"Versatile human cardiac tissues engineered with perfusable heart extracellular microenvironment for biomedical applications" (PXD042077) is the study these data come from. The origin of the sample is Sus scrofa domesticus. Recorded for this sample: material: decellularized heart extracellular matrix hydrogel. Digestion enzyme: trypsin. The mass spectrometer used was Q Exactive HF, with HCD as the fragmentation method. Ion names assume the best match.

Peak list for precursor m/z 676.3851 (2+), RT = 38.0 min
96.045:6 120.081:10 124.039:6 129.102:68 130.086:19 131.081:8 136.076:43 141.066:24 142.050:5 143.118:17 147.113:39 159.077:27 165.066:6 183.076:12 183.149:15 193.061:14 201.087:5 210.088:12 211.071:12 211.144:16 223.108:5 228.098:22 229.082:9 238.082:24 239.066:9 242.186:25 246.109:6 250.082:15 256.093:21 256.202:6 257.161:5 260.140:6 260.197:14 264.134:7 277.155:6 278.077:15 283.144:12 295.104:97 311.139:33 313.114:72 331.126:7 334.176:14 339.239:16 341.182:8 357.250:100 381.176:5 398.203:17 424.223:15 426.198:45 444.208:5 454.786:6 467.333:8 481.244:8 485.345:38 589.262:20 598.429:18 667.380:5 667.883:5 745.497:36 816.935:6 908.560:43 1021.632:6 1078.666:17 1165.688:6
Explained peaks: imm. F (120.081), y1-H2O (129.102), y1-NH3 (130.086), imm. Y (136.076), y1 (147.113), a1 (159.077), internal-PL-CO (183.149), internal-PL (211.144), y2-H2O (242.186), a2 (246.109), b2-H2O (256.093), y2 (260.197), internal-LY (277.155), internal-YF-CO (283.144), internal-YF (311.139), b3-H2O (313.114), b3 (331.126), internal-GLY (334.176), y3-H2O (339.239), y3 (357.250), internal-LYF (424.223), b4-H2O (426.198), b4 (444.208), y7²⁺ (454.786), y4-H2O (467.333), internal-GLYF (481.244), y4 (485.345), b5-H2O (589.262), y5 (598.429), precursor-H2O²⁺ (667.380), precursor-H2O²⁺ isotope (667.883), y6 (745.497), y7 (908.560), y9 (1078.666), y10 (1165.688)
Peptide candidates:
* [Carbamidomethyl]-ESGLYFIKPLK	likely, 80%
* E[Carbamidomethyl]SGLYFIKPLK	long shot, 5%
Localization is not certain.
Organism: Sus scrofa